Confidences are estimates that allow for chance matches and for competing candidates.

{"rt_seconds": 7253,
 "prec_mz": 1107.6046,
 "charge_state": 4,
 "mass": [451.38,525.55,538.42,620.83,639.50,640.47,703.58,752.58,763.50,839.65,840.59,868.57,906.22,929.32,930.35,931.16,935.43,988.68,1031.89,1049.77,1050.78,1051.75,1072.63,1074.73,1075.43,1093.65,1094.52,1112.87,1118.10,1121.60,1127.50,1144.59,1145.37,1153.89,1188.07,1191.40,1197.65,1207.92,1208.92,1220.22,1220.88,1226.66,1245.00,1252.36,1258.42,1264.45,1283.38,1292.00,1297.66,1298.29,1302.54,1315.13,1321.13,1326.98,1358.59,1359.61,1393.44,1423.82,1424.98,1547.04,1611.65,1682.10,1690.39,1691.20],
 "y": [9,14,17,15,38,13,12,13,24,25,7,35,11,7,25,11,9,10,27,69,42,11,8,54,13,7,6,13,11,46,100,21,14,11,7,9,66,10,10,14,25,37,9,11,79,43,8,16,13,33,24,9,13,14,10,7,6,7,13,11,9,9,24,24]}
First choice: (+304.21)-SREPQAK(+304.21)PQLDLSIDSLDLSC(+57.02)EEGTPLSITSK(+304.21)
Assignment confidence: 90%
Elemental formula: C172[13C]21H323N43[15N]6O65S | Calculated monoisotopic mass: 4426.3723 Da | Precursor mass error: +3.8 ppm | Bonds covered: 15 of 31 | From protein: Nuclear mitotic apparatus protein 1 (NUMA1, Q14980) | Protein positions: 1709-1740 | Species: Homo sapiens | Order not shown by the fragments: S1-K7, P8-D11, L12-D15, L17-D18, S20-C21, P26-L27
Assignments: y1 (451.38); y7++ (525.55); y2 (538.42); y3 (639.50); y3 iso1 (640.47); b7++ (703.58); y4 (752.58); y5 (839.65); y5 iso1 (840.59); b18+++ (868.57); b19+++ (906.22); b11++ (930.35); b21+++ (988.68); y7 (1049.77); y7 iso1 (1050.78); b24+++ (1093.65); b15++ (1144.59); b16++ (1188.07); y9 (1207.92); b30+++ (1297.66); b19++ (1358.59)

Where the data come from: The sample was sourced from Homo sapiens. Sample conditions: strain: Ramos; material: cells. The proteins were cleaved with trypsin. The spectra were recorded with CID fragmentation. Low-resolution MS/MS; allow 0.5 m/z on fragment masses.